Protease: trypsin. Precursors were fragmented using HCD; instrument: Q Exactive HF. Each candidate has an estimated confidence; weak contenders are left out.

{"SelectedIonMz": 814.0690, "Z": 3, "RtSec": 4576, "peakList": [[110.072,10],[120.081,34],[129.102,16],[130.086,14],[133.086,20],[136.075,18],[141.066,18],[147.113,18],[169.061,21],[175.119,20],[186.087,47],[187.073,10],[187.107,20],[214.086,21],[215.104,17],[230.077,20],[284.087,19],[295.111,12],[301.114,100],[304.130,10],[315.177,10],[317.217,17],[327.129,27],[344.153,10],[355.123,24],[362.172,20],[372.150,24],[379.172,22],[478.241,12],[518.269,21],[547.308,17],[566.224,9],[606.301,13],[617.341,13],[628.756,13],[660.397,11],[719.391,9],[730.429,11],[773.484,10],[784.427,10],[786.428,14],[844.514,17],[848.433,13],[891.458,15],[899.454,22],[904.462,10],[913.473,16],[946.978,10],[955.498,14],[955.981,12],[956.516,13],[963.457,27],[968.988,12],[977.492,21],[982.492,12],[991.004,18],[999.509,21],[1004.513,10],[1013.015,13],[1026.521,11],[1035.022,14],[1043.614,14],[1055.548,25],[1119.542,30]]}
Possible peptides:
* ANDAAGDGTTTATVLAQAIITEGLK with a calcium ion in place of two protons (+37.947 Da); the site is not settled | possible, 40%
* none of these | possible, 60%
Measured neutral mass: 2439.185 Da
Fragment assignments: 147.113 (y1); 317.217 (y3); 547.308 (y5); 660.397 (y6); 773.484 (y7); 844.514 (y8); 1043.614 (y10); 999.509 (y20++); 1035.022 (y21++); 186.087 (b2); 301.114 (b3); 372.150 (b4); 129.102 (y1-H2O); 130.086 (y1-NH3); 991.004 (y20-NH3++); 1026.521 (y21-NH3++); 1119.542 (y23-NH3++); 169.061 (b2-NH3); 284.087 (b3-NH3); 355.123 (b4-NH3); 344.153 (a4)